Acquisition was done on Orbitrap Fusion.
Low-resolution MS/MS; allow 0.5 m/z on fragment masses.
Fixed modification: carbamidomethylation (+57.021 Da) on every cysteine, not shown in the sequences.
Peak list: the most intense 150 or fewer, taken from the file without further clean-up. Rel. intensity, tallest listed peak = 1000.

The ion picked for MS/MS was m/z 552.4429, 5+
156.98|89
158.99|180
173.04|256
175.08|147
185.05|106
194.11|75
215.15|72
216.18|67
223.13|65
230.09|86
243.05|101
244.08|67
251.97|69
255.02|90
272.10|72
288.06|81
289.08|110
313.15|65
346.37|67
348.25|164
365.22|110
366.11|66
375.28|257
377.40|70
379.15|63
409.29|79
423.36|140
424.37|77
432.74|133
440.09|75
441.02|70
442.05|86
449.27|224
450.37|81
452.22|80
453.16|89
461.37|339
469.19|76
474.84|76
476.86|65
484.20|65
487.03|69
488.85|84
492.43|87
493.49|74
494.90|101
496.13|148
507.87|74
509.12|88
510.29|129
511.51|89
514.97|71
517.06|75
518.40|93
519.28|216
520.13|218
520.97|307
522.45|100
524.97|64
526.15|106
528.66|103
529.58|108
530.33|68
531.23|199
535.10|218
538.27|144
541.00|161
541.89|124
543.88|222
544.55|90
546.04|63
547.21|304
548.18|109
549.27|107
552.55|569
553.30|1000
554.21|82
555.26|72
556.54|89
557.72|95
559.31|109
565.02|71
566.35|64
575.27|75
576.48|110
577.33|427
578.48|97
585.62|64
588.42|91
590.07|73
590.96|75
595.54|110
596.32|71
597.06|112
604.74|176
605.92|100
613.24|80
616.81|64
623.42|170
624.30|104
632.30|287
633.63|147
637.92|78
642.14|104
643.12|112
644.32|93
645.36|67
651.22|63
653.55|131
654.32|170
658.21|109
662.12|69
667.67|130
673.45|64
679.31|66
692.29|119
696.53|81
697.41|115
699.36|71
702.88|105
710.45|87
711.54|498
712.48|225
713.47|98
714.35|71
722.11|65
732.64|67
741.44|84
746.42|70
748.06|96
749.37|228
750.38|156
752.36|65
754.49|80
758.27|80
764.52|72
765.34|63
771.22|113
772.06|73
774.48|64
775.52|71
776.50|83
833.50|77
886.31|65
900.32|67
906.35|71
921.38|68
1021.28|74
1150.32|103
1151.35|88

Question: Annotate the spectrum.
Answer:
y3 +GK[Label:13C(6)15N(2)]K[Label:13C(6)15N(2)] 348.25
y4 +T 449.27
y5 +A 520.13
y6 +G 577.33
y7 +D 692.29
y8 +G 749.37
y8²⁺ 375.28
y10 +GD 921.38
y10²⁺ 461.37
y12²⁺ +GD 547.21
y13²⁺ +D 604.74
y18²⁺ 906.35
b2 +SA 158.99
b3 +L 272.10
b12²⁺ 711.54
b14²⁺ +ED 833.50
b17³⁺ +GDG 632.30
y6-H2O 559.31
y4+i 450.37
y6+i 578.48

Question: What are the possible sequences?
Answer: SALEDK[Label:13C(6)15N(2)]ER[Label:13C(6)15N(4)]DEDDEDGDGDGDGATGK[Label:13C(6)15N(2)]K[Label:13C(6)15N(2)]
Probability correct: 99%

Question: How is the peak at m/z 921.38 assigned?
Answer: The m/z 921.38 peak is y10, meaning the last 10 residues (GDGDGATGKK), charge 1+.

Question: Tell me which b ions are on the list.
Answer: b2, b3, b12, b14 and b17.

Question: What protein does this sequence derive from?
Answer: Methionine aminopeptidase 2 (METAP2, P50579), residues 74 to 99.